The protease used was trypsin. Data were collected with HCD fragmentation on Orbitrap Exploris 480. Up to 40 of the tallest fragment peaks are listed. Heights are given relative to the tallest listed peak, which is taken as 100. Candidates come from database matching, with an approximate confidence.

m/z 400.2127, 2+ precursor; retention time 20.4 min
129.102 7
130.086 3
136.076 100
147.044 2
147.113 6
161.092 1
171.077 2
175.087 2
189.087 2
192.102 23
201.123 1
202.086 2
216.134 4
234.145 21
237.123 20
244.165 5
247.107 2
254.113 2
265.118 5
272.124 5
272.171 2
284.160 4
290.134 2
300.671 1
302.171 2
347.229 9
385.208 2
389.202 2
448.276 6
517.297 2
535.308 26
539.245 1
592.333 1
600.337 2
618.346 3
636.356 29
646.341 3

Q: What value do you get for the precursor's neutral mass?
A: 798.411 Da, from (m/z − 1.00728) × 2.

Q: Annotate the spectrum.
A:
- y1, 147.113
- y2, 234.145
- y3, 347.229
- y4, 448.276
- y5, 535.308
- y6, 636.356
- b2, 265.118
- y1-18, 129.102
- y1-17, 130.086
- y2-18, 216.134
- y5-18, 517.297
- y6-18, 618.346
- b2-18, 247.107
- a2, 237.123
- int. TS-28, 161.092
- int. TS-18, 171.077
- int. TS, 189.087
- int. LS, 201.123
- int. TST-18, 272.124
- int. STL-18, 284.160
- int. TST, 290.134
- int. STL, 302.171
- int. STLS, 389.202
- imm(Y), 136.076

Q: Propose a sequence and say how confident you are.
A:
1) YTSTLSK, very strong, 99%

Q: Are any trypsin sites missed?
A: No site was missed.